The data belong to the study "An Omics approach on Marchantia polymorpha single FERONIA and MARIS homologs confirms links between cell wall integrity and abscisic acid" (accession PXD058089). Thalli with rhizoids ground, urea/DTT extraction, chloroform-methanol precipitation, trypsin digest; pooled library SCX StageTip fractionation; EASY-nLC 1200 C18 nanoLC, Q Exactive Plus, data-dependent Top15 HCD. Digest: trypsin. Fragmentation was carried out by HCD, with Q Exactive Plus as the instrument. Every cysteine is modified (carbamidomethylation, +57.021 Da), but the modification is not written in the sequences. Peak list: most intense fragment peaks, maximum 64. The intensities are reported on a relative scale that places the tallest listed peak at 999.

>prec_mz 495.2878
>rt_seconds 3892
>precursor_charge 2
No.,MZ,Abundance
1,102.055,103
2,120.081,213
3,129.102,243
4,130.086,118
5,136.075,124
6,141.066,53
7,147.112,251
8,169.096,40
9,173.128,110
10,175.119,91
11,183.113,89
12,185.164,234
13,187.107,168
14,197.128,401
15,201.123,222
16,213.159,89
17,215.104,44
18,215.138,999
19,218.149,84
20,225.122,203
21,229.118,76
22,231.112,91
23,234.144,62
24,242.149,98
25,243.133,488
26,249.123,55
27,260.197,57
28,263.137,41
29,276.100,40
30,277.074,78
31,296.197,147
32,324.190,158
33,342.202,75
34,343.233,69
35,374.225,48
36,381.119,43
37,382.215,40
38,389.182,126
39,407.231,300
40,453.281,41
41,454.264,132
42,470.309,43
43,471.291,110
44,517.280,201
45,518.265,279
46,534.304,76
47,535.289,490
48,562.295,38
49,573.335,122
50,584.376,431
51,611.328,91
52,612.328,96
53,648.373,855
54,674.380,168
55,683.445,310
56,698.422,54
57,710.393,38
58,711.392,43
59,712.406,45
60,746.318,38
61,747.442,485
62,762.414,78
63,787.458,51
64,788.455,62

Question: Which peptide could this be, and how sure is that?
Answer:
1) ELVLQM[+15.9949]LK 99%

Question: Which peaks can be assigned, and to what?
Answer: 147.112 (y1) | 260.197 (y2) | 407.231 (y3) | 535.289 (y4) | 648.373 (y5) | 747.442 (y6) | 374.225 (y6++) | 243.133 (b2) | 342.202 (b3) | 129.102 (y1-H2O) | 130.086 (y1-NH3) | 343.233 (y3-CH4SO) | 471.291 (y4-CH4SO) | 517.280 (y4-H2O) | 518.265 (y4-NH3) | 584.376 (y5-CH4SO) | 683.445 (y6-CH4SO) | 225.122 (b2-H2O) | 324.190 (b3-H2O) | 102.055 (a1) | 215.138 (a2) | 185.164 (int. LV-CO) | 213.159 (int. LV) | 242.149 (int. LQ) | 276.100 (int. QM[+15.9949]) | 389.182 (int. LQM[+15.9949])

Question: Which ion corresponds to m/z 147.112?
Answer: Ion: y1. m/z: 147.112. Corresponds to the last residue (K), charge 1+.

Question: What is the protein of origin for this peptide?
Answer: Eukaryotic translation initiation factor 3 subunit C (AXG93_1247s1120, A0A176WN22), residues 731 to 738.

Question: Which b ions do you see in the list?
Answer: b2 and b3.

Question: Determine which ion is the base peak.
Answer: What appears at m/z 215.138 is a2, namely the first 2 residues (EL), charge 1+, minus CO.